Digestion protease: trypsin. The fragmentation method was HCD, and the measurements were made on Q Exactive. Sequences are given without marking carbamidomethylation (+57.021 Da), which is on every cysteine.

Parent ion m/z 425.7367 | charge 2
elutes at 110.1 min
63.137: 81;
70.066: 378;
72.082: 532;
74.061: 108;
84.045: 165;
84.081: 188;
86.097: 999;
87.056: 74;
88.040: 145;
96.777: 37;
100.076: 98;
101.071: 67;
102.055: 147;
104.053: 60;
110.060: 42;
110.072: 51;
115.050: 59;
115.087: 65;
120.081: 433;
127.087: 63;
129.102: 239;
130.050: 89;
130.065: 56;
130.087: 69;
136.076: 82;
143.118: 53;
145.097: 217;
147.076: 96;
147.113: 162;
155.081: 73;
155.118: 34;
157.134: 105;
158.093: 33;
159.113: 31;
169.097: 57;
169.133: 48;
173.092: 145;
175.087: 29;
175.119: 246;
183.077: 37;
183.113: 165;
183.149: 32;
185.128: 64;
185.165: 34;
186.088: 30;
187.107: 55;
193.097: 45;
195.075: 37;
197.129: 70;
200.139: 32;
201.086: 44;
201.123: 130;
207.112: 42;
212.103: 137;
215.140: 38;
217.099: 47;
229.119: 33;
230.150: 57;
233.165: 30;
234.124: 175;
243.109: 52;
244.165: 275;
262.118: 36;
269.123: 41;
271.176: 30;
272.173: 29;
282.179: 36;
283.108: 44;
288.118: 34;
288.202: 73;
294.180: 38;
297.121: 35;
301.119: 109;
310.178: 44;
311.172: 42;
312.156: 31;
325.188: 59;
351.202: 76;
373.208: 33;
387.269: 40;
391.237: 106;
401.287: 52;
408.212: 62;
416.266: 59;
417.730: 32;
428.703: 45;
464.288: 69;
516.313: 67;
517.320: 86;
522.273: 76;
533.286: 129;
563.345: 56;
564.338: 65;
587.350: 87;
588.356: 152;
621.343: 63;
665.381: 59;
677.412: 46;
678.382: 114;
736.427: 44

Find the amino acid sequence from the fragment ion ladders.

The 2+ precursor at m/z 425.7367 corresponds to a neutral mass of 849.459 Da.

Stepping through the y ions from the C-terminus, beginning from water plus a proton (19.018):
y1 147.113: +128.095 = K
y2 294.180: +147.067 = F
y3 351.202: +57.022 = G
y4 464.288: +113.086 = L/I
y6 678.382: +214.094 = possibly D + V
End of the y ladder to MH+: 172.08 = possibly A + T

b ladder (N-terminus first), start = proton (1.007):
b2 173.092: +172.085 = possibly A + T
b3 288.118: +115.026 = D

From b 288.118, y 464.288 and the neutral mass: 99.07 = V

These steps get as far as [gap 172.085]DVLGFK, leaving the gaps open. L stands for leucine or isoleucine, which have the same mass.

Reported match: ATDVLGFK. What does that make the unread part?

172.085 Da is AT, whose residues add up to 172.085.
Total: 849.460 Da calculated, 849.459 Da from the precursor.

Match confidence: 99%
What each peak is: 86.097 immonium L/I; 72.082 immonium V; 120.081 immonium F; 129.102 y1-18; 145.097 a2; 84.081 immonium K-17; 147.113 y1; 173.092 b2; 88.040 immonium D; 678.382 y6; 74.061 immonium T; 351.202 y3; 155.081 b2-18; 130.087 y1-17; 464.288 y4; 294.180 y2; 282.179 y5^2+; 288.118 b3